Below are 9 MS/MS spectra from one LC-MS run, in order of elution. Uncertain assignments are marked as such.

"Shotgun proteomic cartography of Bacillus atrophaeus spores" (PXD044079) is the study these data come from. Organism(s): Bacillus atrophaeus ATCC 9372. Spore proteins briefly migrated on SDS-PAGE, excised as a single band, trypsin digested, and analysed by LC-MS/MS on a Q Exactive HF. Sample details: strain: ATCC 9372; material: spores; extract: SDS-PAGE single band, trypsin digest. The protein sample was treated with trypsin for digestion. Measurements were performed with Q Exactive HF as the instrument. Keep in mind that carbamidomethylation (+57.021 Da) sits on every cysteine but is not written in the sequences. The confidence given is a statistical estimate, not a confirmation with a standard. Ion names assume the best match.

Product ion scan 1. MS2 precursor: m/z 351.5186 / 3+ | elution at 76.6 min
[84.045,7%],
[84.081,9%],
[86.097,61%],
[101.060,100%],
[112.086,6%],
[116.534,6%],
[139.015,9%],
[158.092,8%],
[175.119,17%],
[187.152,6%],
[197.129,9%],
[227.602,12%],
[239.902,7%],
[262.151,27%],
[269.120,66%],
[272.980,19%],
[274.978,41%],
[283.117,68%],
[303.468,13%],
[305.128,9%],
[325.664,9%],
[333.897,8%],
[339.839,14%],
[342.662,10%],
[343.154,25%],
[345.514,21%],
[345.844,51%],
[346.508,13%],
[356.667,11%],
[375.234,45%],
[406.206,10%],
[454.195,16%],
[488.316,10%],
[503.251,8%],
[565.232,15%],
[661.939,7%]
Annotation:
175.119  y1
262.151  y2
375.234  y3
488.316  y4
356.667  y6++
406.206  y7++
565.232  b5
158.092  y1-NH3
345.514  parent-H2O+++
345.844  parent-NH3+++
84.045  imm Q-NH3
86.097  imm L/I
112.086  imm R-NH3
Suggested sequence: QLVGEILSR with a calcium ion in place of two protons (+37.947 Da); the site is not settled
Estimated confidence: probable, 90%

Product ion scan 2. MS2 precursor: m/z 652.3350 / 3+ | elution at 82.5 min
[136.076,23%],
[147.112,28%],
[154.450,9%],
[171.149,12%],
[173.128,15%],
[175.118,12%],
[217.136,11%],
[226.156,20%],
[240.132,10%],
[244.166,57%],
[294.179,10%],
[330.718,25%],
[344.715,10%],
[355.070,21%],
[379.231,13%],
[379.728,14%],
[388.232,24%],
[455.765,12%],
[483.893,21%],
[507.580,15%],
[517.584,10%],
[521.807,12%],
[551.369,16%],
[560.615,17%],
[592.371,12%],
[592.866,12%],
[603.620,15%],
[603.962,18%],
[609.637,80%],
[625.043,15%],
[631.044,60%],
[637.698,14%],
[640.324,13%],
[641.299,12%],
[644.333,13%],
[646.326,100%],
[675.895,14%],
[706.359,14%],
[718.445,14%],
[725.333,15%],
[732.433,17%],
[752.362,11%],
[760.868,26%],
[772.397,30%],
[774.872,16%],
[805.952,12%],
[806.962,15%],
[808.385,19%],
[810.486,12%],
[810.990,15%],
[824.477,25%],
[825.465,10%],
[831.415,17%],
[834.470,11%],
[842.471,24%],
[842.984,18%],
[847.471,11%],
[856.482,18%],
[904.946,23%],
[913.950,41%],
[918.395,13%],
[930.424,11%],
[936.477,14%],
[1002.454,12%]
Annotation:
147.112  y1
294.179  y2
918.395  y7
551.369  b5
344.715  b6++
388.232  b7++
725.333  b12++
774.872  b13++
831.415  b14++
904.946  b15++
379.231  b7-H2O++
646.326  parent-H2O+++
136.076  imm Y
Suggested sequence: LARPLHSYVMENVLFK, carrying a calcium ion in place of two protons (+37.947 Da) at an undetermined site
Estimated confidence: probable, 90%

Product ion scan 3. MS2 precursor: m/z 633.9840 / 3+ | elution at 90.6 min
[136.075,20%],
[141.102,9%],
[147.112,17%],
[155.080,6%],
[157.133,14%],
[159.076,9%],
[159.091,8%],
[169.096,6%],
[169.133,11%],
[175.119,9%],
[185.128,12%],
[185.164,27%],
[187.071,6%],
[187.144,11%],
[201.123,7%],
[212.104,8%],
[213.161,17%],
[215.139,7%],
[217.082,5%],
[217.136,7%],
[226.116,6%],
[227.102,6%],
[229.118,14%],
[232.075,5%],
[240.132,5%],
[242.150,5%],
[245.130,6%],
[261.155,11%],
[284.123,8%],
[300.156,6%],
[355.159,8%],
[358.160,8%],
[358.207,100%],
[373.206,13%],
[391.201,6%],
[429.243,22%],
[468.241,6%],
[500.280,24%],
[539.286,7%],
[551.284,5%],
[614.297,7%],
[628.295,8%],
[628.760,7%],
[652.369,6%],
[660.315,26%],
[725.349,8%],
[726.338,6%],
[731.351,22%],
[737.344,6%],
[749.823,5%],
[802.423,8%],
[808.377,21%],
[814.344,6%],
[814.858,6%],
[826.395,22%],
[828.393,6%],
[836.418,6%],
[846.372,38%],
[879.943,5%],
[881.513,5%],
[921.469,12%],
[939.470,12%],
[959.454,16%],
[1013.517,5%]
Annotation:
147.112  y1
261.155  y3
358.207  y4
429.243  y5
500.280  y6
660.315  y7
731.351  y8
846.372  y9
959.454  y10
185.128  b2
242.150  b3
468.241  b5
539.286  b6
725.349  b8
826.395  b9
939.470  b10
808.377  b9-H2O
921.469  b10-H2O
157.133  a2
141.102  internal-AP-CO
155.080  internal-GP
159.076  internal-GE-CO
169.096  internal-AP
187.071  internal-GE
187.144  internal-TI-CO
201.123  internal-LD-CO
212.104  internal-PGG
215.139  internal-TI
226.116  internal-APG
227.102  internal-PE
229.118  internal-LD
232.075  internal-AC
240.132  internal-AAP
284.123  internal-GPE
300.156  internal-LDA
355.159  internal-GPEA
Suggested sequence: ALGPEAGETILDACAAPGGK as its M+2 isotope
Estimated confidence: confident, 99%

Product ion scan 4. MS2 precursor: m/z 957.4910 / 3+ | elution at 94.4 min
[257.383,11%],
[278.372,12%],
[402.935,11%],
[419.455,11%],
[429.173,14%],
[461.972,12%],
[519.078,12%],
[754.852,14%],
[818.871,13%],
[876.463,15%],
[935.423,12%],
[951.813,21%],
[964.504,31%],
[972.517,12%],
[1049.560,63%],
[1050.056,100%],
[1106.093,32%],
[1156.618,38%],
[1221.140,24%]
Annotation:
964.504  y17++
1049.560  y19++
1106.093  y20++
1156.618  y21++
1221.140  y22++
429.173  b5
1050.056  y19++ M+1
Suggested sequence: AGDNAETLGLSGKEVIEVDVDETVRPR as its M+1 isotope
Estimated confidence: possible, 60%

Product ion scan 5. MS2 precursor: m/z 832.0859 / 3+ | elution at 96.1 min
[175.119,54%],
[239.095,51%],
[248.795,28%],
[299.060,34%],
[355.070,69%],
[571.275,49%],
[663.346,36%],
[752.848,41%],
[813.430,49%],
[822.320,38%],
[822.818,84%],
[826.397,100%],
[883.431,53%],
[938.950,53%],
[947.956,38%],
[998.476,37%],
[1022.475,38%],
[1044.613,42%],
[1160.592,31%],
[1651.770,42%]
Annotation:
175.119  y1
663.346  y5
752.848  y13++
1651.770  y14
826.397  y14++
Suggested sequence: VTTEAVQIFGGYGYTKDYPVER as its M+1 isotope
Estimated confidence: possible, 60%

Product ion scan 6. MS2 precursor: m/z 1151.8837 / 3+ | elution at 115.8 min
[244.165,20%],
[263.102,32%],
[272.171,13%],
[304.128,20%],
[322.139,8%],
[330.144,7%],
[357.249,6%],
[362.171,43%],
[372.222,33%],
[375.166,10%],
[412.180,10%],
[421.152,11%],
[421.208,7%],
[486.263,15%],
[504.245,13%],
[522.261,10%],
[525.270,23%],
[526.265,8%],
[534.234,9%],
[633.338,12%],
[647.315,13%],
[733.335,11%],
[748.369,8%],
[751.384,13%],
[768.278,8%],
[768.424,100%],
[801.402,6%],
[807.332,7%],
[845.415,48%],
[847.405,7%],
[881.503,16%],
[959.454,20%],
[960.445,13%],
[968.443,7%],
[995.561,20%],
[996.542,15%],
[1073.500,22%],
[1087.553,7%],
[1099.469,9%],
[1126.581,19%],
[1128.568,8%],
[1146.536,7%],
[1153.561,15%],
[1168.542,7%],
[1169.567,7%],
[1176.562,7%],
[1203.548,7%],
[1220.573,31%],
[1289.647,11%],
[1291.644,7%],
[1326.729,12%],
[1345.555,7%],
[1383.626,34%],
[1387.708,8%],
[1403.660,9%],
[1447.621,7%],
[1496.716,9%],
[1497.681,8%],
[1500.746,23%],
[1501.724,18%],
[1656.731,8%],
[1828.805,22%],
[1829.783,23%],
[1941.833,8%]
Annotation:
244.165  y2
357.249  y3
768.424  y7
881.503  y8
995.561  y9
1126.581  y10
1289.647  y11
1500.746  y13
322.139  b3
421.208  b4
522.261  b5
304.128  b3-H2O
504.245  b5-H2O
362.171  internal-TPY
375.166  internal-PNY
412.180  internal-PGEQ
421.152  internal-PYC
534.234  internal-PYCI
733.335  internal-PNYMNL
Suggested sequence: GTYVTPYCIIATGYYDNPNYMNLPGEQLPK as its M+1 isotope
Estimated confidence: probable, 85%

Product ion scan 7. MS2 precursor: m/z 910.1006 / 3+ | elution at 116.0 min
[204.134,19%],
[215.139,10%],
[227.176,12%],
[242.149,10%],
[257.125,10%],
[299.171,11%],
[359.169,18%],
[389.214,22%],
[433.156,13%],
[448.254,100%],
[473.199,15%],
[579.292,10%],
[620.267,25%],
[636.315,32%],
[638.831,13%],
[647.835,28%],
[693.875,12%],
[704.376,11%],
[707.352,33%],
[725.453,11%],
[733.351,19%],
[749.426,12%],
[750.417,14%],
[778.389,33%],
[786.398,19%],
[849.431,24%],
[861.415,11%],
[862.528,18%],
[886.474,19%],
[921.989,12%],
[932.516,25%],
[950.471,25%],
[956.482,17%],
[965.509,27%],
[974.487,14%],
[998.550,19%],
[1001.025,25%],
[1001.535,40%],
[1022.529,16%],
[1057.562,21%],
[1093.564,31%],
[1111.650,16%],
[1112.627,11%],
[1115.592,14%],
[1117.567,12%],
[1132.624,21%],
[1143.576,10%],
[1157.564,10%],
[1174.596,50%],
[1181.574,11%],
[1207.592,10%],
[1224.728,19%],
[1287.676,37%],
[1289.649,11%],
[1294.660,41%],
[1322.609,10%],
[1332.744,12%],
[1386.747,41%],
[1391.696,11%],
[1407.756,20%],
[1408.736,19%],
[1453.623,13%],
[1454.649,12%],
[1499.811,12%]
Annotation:
204.134  y2
448.254  y4
579.292  y5
636.315  y6
707.352  y7
778.389  y8
849.431  y9
950.471  y10
1207.592  y12
1322.609  y13
1453.623  y14
473.199  b4
620.267  b5
733.351  b6
861.415  b7
974.487  b8
956.482  b8-H2O
1157.564  b10-H2O
389.214  internal-QFL
Suggested sequence: DTQQFLQINSVMDEQTAAAGMPFGK as its M+1 isotope
Estimated confidence: confident, 99%

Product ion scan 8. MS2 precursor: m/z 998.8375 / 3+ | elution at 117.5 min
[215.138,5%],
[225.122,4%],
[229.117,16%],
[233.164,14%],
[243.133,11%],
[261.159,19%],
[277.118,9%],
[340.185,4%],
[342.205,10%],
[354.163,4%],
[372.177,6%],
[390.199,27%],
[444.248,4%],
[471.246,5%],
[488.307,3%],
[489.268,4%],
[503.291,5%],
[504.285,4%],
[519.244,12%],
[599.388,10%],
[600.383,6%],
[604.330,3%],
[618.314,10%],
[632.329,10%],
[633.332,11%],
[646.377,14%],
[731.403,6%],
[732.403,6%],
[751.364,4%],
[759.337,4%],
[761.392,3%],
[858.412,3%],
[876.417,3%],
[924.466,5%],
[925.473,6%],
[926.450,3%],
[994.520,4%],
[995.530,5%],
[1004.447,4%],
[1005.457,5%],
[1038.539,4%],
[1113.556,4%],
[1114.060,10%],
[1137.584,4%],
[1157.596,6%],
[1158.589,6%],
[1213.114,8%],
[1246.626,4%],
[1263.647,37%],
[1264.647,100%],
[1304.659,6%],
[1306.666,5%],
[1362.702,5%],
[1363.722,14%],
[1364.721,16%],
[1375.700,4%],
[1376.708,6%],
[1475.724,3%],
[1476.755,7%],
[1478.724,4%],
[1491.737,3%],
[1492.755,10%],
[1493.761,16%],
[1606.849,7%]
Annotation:
599.388  y5
994.520  y8
1157.596  y9
1304.659  y10
1375.700  y11
1476.755  y12
1114.060  y18++
1213.114  y20++
229.117  b2
342.205  b3
489.268  y8-NH3++
751.364  b7-NH3
995.530  y8 M+1
1158.589  y9 M+1
1376.708  y11 M+1
Suggested sequence: VELNNPTPYFTQ[Deamidated]LTAFYTYMPINKK
Estimated confidence: possible, 60%
Could also be: VELN[Deamidated]NPTPYFTQLTAFYTYMPINKK (unlikely, 10%); VELNN[Deamidated]PTPYFTQLTAFYTYMPINKK (unlikely, 10%)
The fragments leave the site open.

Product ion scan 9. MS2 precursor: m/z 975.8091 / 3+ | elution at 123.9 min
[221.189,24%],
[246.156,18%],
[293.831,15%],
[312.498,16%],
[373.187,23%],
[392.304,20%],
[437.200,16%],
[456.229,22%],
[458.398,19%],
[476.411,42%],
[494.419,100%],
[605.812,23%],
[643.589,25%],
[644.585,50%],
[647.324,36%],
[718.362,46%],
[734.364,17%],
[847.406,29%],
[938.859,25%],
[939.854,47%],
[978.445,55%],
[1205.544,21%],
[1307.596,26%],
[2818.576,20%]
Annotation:
246.156  y2
647.324  y6
718.362  y7
847.406  y8
978.445  y9
373.187  b3
456.229  b4-H2O
Suggested sequence: IVCTIGPASESIEM[Oxidation]LTNLMEAGMNVAR as its M+2 isotope
Estimated confidence: possible, 50%
Could also be: IVCTIGPASESIEM[Oxidation]LTN[Deamidated]LMEAGMNVAR as its M+1 isotope (unlikely, 10%)
The extra dalton could be deamidation or an isotope peak.